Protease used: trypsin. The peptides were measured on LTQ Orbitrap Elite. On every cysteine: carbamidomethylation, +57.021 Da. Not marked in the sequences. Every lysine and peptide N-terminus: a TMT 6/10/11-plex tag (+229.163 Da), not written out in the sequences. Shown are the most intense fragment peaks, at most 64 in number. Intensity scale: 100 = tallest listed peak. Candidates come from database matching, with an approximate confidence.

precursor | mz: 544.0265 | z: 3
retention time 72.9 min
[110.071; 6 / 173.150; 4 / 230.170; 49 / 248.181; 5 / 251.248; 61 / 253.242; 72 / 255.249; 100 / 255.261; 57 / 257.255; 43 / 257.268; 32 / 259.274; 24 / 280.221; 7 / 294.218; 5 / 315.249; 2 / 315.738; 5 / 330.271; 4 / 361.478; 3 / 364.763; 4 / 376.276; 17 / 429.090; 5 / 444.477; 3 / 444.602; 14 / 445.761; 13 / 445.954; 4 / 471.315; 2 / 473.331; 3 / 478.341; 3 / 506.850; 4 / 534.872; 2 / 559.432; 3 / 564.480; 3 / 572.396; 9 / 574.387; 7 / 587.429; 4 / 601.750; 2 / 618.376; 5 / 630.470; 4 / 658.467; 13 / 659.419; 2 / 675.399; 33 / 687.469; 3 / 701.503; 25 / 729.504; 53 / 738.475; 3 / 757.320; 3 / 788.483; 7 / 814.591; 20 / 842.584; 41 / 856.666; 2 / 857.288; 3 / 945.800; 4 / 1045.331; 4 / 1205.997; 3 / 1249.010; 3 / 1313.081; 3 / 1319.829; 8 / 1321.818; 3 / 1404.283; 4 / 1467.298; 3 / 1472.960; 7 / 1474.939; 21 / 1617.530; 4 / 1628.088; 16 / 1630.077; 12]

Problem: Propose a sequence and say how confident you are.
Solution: KAALIGGGQK [confident]

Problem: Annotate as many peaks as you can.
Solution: 230.170 tag ion | 294.218 b(1)++ | 376.276 y(1) | 478.341 b(5)++ | 506.850 b(6)++ | 559.432 a(1) | 587.429 b(1) | 618.376 y(4) | 630.470 a(2) | 658.467 b(2) | 675.399 y(5) | 701.503 a(3) | 729.504 b(3) | 788.483 y(6) | 814.591 a(4) | 842.584 b(4)

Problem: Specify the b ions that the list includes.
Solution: b1, b2, b3, b4, b5 and b6.

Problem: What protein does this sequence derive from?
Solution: Propionyl-CoA carboxylase beta chain, mitochondrial (A0A3Q2DBE6), residues 65 to 74.

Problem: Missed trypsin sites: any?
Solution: Missed cleavages: 1; C-terminal to K1.

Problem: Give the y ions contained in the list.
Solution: y1, y4, y5 and y6.